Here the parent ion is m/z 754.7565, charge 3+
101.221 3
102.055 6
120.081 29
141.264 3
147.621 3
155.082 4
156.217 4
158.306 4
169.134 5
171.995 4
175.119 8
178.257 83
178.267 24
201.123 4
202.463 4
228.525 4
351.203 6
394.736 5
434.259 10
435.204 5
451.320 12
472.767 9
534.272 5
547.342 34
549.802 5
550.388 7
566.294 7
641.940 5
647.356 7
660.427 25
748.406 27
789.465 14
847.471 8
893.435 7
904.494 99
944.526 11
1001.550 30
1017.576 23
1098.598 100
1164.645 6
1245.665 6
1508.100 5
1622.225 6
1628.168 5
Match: [+304.2071]-ELLEDLFPGPVTLVMER, 90%
Molecular formula: C97[13C]7H169N21[15N]2O30S; Calculated monoisotopic mass: 2261.2302 Da; Mass error: +7.7 ppm; Cleavages seen: 15 of 16; Source protein: Threonylcarbamoyl-AMP synthase (Yrdc, Q3U5F4); Protein's organism: Mus musculus; Residues the ladder does not order: M15-E16
Peak annotations:
102.055 Imm-E
120.081 Imm-F
155.082 internal-PG
175.119 y1
201.123 internal-VT
351.203 internal-PGPV
434.259 b1
435.204 y3
472.767 y8^2
534.272 y4
547.342 b2
549.802 y10^2
647.356 y5
660.427 b3
748.406 y6
789.465 b4
847.471 y7
904.494 b5
944.526 y8
1001.550 y9
1017.576 b6
1098.598 y10
1164.645 b7
1245.665 y11

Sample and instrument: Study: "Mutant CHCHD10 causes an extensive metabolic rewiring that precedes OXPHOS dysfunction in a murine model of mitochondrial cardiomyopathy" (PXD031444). Sample source (organism): Mus musculus. The sample: material: heart. Enzyme: trypsin. Peptides were fragmented with HCD and the spectra were recorded on Orbitrap Fusion Lumos.